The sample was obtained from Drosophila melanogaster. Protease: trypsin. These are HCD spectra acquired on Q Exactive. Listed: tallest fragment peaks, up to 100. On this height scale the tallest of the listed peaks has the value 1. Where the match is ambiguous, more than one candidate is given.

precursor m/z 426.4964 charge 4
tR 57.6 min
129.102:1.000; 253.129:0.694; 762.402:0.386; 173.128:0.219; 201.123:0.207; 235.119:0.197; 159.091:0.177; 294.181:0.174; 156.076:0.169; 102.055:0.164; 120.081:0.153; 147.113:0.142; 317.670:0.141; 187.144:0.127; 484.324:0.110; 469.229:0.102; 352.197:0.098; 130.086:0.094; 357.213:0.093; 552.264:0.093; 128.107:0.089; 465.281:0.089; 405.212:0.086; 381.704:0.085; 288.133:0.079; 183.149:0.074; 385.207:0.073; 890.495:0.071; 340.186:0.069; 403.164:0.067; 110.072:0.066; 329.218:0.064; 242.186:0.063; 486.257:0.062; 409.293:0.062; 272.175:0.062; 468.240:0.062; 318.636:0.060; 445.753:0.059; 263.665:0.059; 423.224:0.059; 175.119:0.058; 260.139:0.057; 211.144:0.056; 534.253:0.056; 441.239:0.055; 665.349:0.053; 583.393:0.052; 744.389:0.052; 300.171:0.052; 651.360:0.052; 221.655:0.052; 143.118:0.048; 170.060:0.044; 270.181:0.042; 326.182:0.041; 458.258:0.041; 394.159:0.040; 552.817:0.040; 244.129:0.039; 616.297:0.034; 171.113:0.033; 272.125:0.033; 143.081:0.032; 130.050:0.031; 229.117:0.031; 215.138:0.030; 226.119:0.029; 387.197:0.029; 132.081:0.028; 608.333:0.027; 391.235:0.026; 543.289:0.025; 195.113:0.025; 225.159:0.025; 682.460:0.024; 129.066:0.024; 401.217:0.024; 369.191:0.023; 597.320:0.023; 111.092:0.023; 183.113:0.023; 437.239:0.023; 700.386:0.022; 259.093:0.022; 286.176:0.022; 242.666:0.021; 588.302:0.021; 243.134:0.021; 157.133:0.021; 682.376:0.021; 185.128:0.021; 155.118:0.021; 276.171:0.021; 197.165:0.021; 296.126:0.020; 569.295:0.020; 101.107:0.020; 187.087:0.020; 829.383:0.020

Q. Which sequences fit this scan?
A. IKDLETLKPLEEFK
Probability correct: 0.98
Other possibilities: none

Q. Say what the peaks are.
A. 101.107 = imm K, 102.055 = imm E, 120.081 = imm F, 129.102 = y1-H2O+, 130.086 = y1-NH3+, 147.113 = y1+, 225.159 = b2-NH3+, 242.186 = b2+, 276.171 = y2-H2O+, 294.181 = y2+, 300.171 = b5++, 329.218 = a3+, 340.186 = b3-NH3+, 357.213 = b3+, 381.704 = y6++, 405.212 = y3-H2O+, 423.224 = y3+, 437.239 = y7-NH3++, 445.753 = y7++, 469.229 = internal PLEE, 486.257 = internal KDLE, 534.253 = y4-H2O+, 552.264 = y4+, 552.817 = y9++, 608.333 = y10-H2O++, 616.297 = internal PLEEF, 665.349 = y5+, 682.376 = b6-H2O+, 700.386 = b6+, 744.389 = y6-H2O+, 762.402 = y6+, 890.495 = y7+